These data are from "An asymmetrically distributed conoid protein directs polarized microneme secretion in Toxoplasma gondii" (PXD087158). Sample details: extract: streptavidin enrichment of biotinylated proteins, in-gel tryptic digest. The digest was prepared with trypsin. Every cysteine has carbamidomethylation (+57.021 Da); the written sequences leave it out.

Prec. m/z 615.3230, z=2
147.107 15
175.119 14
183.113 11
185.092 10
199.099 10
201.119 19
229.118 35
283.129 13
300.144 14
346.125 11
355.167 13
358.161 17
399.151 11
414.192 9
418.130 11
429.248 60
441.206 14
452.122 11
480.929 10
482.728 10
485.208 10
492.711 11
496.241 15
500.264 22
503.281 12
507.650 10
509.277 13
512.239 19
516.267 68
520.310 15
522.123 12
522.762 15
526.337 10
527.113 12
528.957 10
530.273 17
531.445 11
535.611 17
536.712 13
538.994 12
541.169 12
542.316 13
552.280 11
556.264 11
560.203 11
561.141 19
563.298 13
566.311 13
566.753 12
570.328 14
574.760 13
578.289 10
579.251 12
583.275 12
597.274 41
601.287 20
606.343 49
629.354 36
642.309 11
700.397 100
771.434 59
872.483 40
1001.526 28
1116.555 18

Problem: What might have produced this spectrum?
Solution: LDETAAISPGQK
Estimated confidence: firm, 99%

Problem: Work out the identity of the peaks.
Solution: 700.397: y7, 429.248: y4, 771.434: y8, 872.483: y9, 629.354: y6, 229.118: b2, 1001.526: y10, 601.287: b6, 512.239: b5-H2O, 1116.555: y11, 358.161: b3, 583.275: b6-H2O, 346.125: internal-DET

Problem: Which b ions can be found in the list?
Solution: b2, b3 and b6.